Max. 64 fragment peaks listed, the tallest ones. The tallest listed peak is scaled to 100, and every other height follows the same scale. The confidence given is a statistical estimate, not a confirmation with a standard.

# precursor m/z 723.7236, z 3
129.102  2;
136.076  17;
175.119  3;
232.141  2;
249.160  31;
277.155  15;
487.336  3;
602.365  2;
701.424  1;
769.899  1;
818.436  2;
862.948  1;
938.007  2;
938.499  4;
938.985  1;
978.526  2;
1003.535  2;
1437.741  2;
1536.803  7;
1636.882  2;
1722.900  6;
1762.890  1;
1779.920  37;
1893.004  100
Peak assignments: 136.076 Y immonium | 175.119 y1+ | 249.160 a2+ | 277.155 b2+ | 487.336 y4+ | 602.365 y5+ | 701.424 y6+ | 818.436 y14++ | 938.007 y17-H2O++ | 938.499 y17-NH3++ | 978.526 y8+ | 1003.535 y18++ | 1437.741 y12+ | 1536.803 y13+ | 1722.900 y15+ | 1762.890 y16-NH3+ | 1779.920 y16+ | 1893.004 y17+
Peptide: YILGSVVDSEKNYVDALKR
Reliability: confident, 99%
Formula: C97H157N25O31
Precursor error: +0.6 ppm
Intensity explained: 96%
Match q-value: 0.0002
Order not fixed by the main ion series: D8-K11, N12-Y13, A16-K18

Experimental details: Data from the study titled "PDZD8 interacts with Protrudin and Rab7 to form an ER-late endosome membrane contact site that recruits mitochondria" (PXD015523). Organism: Homo sapiens. Experimental condition: strain: HCT116; material: cells; treatment: DSP crosslinking; extract: immunoprecipitation, on-bead tryptic digest. Proteins were subjected to digestion with trypsin. Instrument | Q Exactive Plus. Processing: isotope clusters collapsed and converted to charge 1; other peaks left as measured.